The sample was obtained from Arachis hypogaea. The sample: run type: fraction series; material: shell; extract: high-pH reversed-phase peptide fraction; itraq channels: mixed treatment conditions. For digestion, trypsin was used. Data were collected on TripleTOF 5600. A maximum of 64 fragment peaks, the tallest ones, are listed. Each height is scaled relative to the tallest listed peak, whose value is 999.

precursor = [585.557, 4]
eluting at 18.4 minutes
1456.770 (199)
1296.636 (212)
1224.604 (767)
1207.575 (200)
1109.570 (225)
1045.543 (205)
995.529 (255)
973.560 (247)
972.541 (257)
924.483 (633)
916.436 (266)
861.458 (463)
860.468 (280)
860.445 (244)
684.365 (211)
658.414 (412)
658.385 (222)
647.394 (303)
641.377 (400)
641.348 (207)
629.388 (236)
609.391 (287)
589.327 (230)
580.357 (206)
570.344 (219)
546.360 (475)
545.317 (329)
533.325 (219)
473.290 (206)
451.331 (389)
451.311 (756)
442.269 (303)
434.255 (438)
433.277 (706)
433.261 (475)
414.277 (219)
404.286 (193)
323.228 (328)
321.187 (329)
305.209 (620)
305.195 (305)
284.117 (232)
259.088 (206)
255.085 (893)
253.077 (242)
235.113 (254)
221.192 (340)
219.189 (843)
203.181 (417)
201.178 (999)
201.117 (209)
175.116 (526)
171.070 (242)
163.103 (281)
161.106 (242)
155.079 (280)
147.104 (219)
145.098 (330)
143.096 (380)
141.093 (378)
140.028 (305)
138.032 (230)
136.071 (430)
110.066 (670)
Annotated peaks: y1 (175.116), b3^2+ (321.187), a1 (414.277), b1 (442.269), b3 (641.377), y5 (658.385), y7 (860.445), b6 (924.483), b7 (995.529), b8 (1109.570), b9-NH3 (1207.575), b9 (1224.604)
Best hit: (+304.21)-HQAPADANDAALSDLQLER - 50%; (+304.21)-HQAPADANDAAISDLQLER - 50%